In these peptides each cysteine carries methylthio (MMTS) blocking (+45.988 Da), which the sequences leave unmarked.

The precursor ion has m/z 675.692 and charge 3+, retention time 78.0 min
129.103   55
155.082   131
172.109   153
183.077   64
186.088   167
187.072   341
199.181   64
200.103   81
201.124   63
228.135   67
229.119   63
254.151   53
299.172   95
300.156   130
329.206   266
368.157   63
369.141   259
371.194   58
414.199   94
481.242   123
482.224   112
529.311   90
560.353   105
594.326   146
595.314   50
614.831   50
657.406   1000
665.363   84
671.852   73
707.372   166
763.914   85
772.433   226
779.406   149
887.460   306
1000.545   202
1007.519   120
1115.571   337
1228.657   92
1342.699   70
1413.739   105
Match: QAGELIANLDLDDPSAVRK - 0.99
PTMs: none
Elemental formula: C86H145N25O31
Calculated monoisotopic mass: 2024.0538 Da
Explained intensity: 94%
Measured neutral mass: 2024.054 Da
Order taken from the database: Q1-A2, G3-L5, S15-K19
Fragment assignments:
129.103	y1-H2O
172.109	a2
183.077	b2-NH3
186.088	internal AN
187.072	internal GE
200.103	b2
201.124	internal LD-CO
228.135	internal NL
229.119	internal LD
299.172	internal IAN
300.156	internal GEL
329.206	y6 2+
368.157	b4-H2O
369.141	b4-NH3
371.194	internal AGEL
414.199	internal ANLD
481.242	b5-H2O
482.224	b5-NH3
560.353	y5
594.326	b6-H2O
595.314	b6-NH3
614.831	y11 2+
657.406	y6
665.363	b7-H2O
671.852	y12 2+
707.372	y13 2+
763.914	y14 2+
772.433	y7
779.406	b8-H2O
887.460	y8
1000.545	y9
1007.519	b10-H2O
1115.571	y10
1228.657	y11
1342.699	y12
1413.739	y13

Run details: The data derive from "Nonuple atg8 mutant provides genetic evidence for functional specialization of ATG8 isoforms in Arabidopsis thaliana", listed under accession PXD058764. Sample: Arabidopsis thaliana. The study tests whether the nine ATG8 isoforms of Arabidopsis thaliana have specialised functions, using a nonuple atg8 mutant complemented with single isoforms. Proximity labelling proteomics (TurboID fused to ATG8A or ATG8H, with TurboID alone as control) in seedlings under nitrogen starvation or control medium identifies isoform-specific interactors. Sample details: strain: Col-0; material: seedlings, 7-day-old; extract: streptavidin pull-down of biotinylated proteins, on-bead trypsin digest. The sample was digested using trypsin. Mass spectrometer Orbitrap Exploris 480, fragmentation HCD.